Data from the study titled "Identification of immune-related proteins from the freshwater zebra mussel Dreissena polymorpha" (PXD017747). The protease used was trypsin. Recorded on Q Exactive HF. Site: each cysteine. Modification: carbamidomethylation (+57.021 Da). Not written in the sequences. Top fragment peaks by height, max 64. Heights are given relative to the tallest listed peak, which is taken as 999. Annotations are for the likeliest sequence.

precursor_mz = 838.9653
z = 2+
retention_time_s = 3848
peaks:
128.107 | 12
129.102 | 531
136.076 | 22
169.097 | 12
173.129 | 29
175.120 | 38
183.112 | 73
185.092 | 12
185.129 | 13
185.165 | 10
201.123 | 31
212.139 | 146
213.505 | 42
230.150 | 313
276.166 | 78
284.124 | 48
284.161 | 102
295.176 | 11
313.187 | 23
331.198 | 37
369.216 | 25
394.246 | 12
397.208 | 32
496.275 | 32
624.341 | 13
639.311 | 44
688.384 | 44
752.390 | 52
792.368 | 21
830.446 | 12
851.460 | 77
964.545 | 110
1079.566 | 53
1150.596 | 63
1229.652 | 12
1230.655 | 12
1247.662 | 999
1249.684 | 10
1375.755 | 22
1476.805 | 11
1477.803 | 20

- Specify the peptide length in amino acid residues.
  15 residues.

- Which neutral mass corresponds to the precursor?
  The m/z less the proton mass (1.00728), all multiplied by 2, is 1675.916 Da.

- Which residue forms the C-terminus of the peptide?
  The residue is arginine (R).

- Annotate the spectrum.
  internal PA 169.097 | a2 173.129 | y1 175.120 | b2-H2O 183.112 | b2 201.123 | internal TK-H2O 212.139 | internal TK 230.150 | y2 276.166 | internal PAD 284.124 | b3-H2O 284.161 | internal TTK-H2O 313.187 | internal TTK 331.198 | internal PADI 397.208 | internal PADIV 496.275 | y11++ 624.341 | y5 639.311 | y12++ 688.384 | y6 752.390 | precursor-NH3++ 830.446 | y7 851.460 | y8 964.545 | y9 1079.566 | y10 1150.596 | y11-H2O 1229.652 | y11-H2O isotope 1230.655 | y11 1247.662 | y12 1375.755 | y13 1476.805

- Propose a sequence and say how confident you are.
  VTTKPADIVISFETR 99%

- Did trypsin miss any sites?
  Zero.

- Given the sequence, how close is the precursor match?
  Theoretical m/z 838.9645; mass error +0.9 ppm.

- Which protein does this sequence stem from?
  Peptidase metallopeptidase domain-containing protein (DPMN_064345, A0A9D4CDF6), residues 173 to 187.

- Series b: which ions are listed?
  b2.